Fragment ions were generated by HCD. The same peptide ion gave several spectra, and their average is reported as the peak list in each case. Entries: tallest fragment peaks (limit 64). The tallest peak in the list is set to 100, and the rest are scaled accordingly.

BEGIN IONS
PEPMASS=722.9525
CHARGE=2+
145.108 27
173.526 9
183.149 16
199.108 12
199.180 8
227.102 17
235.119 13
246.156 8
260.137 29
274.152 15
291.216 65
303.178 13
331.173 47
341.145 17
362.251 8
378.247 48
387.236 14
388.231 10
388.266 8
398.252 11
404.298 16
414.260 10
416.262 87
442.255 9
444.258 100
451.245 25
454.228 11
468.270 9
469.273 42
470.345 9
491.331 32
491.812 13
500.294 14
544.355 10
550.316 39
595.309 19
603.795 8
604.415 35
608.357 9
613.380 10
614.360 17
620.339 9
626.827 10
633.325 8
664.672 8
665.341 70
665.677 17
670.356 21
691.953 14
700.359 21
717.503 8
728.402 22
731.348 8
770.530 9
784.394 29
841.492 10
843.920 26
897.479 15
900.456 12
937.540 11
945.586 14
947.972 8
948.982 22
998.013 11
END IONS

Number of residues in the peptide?
Residue count: 10.

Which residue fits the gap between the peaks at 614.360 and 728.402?
Measured gap 114.042 versus residue mass 114.043: a match to asparagine (N).

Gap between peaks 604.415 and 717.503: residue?
The residue mass of leucine or isoleucine (L/I) is 113.084, which matches the gap of 113.088.

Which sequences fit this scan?
[+144.1021]-EILNNILLSK[+144.1021]
Posterior probability: 0.99

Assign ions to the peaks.
y1 +K[+144.1021]	291.22
y2 +S	378.25
y3 +L	491.33
y4 +L	604.42
y5 +I	717.50
y7 +NN	945.59
b1 +[+144.1021]-E	274.15
b2 +I	387.24
b4 +LN	614.36
b5 +N	728.40
b6 +I	841.49
b7-NH3	937.54
a1	246.16
tag ion	145.11

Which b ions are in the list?
b1, b2, b4, b5 and b6.

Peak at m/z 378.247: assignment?
m/z 378.247, ion y2, the last 2 residues (SK), charge 1+.